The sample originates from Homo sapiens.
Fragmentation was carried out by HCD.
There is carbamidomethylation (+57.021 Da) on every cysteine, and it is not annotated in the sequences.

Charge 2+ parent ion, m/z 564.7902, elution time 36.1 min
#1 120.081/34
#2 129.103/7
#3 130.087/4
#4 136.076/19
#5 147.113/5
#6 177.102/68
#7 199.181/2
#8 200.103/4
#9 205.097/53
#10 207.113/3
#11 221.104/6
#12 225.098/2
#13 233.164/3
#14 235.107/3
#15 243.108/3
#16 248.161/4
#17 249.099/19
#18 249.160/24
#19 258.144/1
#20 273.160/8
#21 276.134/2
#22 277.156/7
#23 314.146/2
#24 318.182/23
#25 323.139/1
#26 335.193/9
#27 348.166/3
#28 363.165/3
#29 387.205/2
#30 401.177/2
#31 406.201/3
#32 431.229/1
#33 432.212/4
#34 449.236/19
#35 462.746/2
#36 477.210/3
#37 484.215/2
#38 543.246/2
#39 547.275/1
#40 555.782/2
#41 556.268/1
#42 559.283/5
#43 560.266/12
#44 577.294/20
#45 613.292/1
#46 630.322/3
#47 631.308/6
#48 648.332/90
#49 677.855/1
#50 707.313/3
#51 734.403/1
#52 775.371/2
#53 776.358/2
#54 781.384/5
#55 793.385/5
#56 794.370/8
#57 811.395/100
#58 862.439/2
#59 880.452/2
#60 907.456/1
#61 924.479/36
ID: GFLYAQNSTK (almost certain)
Precursor mass error: +4.2 ppm
Matched intensity: 87%
Protein match: Kv channel-interacting protein 4 (KCNIP4, Q6PIL6)
Position in protein: 21-30
Annotation:
  811.395 y7
  648.332 y6
  177.102 a2
  205.097 b2
  924.479 y8
  120.081 imm F
  249.160 internal LY-CO
  318.182 b3
  577.294 y5
  449.236 y4
  136.076 imm Y
  560.266 y5-NH3
  335.193 y3
  277.156 internal LY
  129.103 y1-H2O
  631.308 y6-NH3
  147.113 y1
  559.283 y5-H2O
  793.385 y7-H2O
  432.212 y4-NH3
  248.161 y2
  130.087 y1-NH3
  200.103 internal AQ
  406.201 y7^2+
  630.322 y6-H2O
  235.107 internal YA
  477.210 internal YAQN
  243.108 internal QN
  207.113 internal YA-CO
  363.165 internal YAQ
  314.146 internal AQN
  555.782 prec-H2O^2+
  401.177 internal AQNS
  462.746 y8^2+
  907.456 y8-NH3
  431.229 y4-H2O